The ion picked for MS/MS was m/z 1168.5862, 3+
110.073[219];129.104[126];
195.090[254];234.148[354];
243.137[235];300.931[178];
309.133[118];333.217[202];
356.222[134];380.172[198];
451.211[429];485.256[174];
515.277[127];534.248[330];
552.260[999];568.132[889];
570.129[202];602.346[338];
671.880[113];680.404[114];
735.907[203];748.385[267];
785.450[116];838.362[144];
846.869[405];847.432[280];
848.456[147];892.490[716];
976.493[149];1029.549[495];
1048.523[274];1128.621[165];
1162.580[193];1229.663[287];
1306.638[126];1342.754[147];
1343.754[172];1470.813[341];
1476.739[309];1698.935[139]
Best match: HGNAATPVVEEDDNNEIEVGALTVHPDAYIVSK
Estimated probability: 99%
Modified residues: none
Formula: C151H235N41O55
Theoretical neutral mass: 3502.6852 Da
Explained intensity: 76%
Bond coverage: 19 of 32
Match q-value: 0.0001
Protein: Transcriptional regulatory protein WalR (yycF, A0AAW9JW43)
Location: 119-151
Protein's organism: Carnobacterium maltaromaticum
Neutral mass: 3502.737 Da
Ion assignments: b6 (552.26), y8 (892.49), y9 (1029.55), b5 (451.21), b16++ (846.87), y2 (234.15), y14 (1470.81), b6-H2O (534.25), y27++ (1476.74), y11 (1229.66), b8 (748.39), b2 (195.09), int. EI (243.14), Imm-H (110.07), y14++ (735.91), y3 (333.22), b4 (380.17), precursor-H2O+++ (1162.58), y12 M+1 (1343.75), y10 (1128.62), b10 (976.49), y12 (1342.75), b16-NH3++ (838.36), y16 (1698.94), y9++ (515.28), y1-H2O (129.10), b25++ (1306.64), b3 (309.13), y15++ (785.45), y6 (680.40), y12++ (671.88)

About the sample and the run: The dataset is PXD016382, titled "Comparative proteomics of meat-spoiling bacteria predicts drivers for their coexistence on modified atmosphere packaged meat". Recorded for this sample: material: bacterial cells; medium: meat simulation medium; time: exponential growth phase. Proteolytic enzyme: trypsin. The mass spectrometer used was Q Exactive HF-X, with HCD as the fragmentation method.